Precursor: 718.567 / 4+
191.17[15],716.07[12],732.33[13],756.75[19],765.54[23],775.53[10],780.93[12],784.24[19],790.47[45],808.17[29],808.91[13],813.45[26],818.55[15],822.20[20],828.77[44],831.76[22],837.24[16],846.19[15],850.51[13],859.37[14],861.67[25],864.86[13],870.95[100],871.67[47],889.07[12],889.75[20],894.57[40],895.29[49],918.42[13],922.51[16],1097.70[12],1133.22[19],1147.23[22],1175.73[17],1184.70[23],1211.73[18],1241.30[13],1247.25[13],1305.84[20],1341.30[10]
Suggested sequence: TSEVNC[+57.0215]YRC[+57.0215]GESGHLAREC[+57.0215]TIEATA [0.90]
Share of listed intensity explained: 42%
Measured neutral mass: 2870.239 Da
Residues whose order the peaks leave open: T1-S2, E3-R17, T24-A25
What each peak is: 191.17 (y2) | 765.54 (y7) | 894.57 (y8) | 895.29 (y23^3) | 756.75 (b19^3) | 1184.70 (b20^2) | 790.47 (b20^3) | 1241.30 (b21^2) | 1305.84 (b22^2) | 870.95 (b22^3) | 1341.30 (b23^2) | 1175.73 (b20-H2O^2)

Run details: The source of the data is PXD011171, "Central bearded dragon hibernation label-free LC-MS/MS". Taxon: Pogona vitticeps. Protease: trypsin. The data come from Orbitrap Fusion Lumos. Fragment masses are of low resolution, good to about 0.5 m/z.